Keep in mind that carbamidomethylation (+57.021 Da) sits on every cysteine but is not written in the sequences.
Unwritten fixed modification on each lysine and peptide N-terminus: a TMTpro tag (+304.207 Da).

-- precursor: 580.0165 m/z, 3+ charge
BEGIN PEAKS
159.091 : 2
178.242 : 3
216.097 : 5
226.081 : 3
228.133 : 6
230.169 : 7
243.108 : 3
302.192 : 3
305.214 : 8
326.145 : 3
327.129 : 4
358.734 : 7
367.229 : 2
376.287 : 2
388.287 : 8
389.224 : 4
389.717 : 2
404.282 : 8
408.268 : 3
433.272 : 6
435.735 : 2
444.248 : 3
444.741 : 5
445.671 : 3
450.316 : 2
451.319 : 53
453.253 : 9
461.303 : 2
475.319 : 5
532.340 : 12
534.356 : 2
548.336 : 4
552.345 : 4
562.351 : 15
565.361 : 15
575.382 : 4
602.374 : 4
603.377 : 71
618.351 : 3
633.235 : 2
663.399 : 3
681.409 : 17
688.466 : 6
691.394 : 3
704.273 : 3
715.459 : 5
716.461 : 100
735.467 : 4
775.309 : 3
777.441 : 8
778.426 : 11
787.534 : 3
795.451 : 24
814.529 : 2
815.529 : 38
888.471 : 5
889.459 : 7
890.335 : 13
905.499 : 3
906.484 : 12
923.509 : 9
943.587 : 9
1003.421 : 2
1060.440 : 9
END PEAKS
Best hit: VAGALVQNTEK
Confidence: almost certain
Modified residues: only the fixed ones
Formula: C64[13C]14H134N16[15N]4O23
Share of listed intensity explained: 74%
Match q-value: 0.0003
Source protein: Serine/threonine-protein phosphatase 6 regulatory subunit 1 (PPP6R1, Q9UPN7)
Protein positions: 470-480
Protein's organism: Homo sapiens
Labelled peaks: 216.097 int NT | 228.133 int VQ | 243.108 int QN | 305.214 intact tag | 376.287 a1 | 389.224 y4-H2O^2+ | 389.717 y4-NH3^2+ | 404.282 b1 | 451.319 y1 | 453.253 y5-H2O^2+ | 475.319 b2 | 532.340 b3 | 562.351 y2-H2O | 575.382 a4 | 603.377 b4 | 663.399 y3-H2O | 681.409 y3 | 688.466 a5 | 716.461 b5 | 777.441 y4-H2O | 778.426 y4-NH3 | 787.534 a6 | 795.451 y4 | 815.529 b6 | 905.499 y5-H2O | 906.484 y5-NH3 | 923.509 y5 | 943.587 b7

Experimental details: Sampled organism(s): Homo sapiens. The sample: strain: GSC456; material: glioblastoma stem cells; health: glioblastoma; fraction: 04. The protein sample was treated with trypsin for digestion. These are HCD spectra acquired on Orbitrap Fusion Lumos.